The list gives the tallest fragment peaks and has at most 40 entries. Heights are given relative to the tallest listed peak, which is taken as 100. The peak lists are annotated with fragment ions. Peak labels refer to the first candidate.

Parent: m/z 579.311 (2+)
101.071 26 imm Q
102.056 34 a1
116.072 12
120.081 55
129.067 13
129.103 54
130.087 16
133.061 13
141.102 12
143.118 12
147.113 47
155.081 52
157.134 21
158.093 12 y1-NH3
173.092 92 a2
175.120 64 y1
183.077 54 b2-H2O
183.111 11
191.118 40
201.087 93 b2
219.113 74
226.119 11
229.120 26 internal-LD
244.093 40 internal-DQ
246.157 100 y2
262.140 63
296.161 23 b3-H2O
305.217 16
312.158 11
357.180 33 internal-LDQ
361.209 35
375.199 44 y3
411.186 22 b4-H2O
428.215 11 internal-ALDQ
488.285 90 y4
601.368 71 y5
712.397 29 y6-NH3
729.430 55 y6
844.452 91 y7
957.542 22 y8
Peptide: EALDQLLEAR
Confidence: high, 99%
Calculated mass: 1156.6088 Da | Backbone bonds with an ion: 8 of 9 | Order not fixed by the main ion series: E1-A2

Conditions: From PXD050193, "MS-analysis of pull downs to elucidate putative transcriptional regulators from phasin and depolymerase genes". Organism(s): Cupriavidus necator H16. Sample details: strain: Re2058/pCB113 (derived from H16); material: promoter pull-down eluate from crude protein extract; medium: mineral salts medium with canola oil and urea; treatment: promoter DNA pull-down. Digestion protease: trypsin. Acquired on Q Exactive HF. Note that fragments of known charge are reported as if singly charged.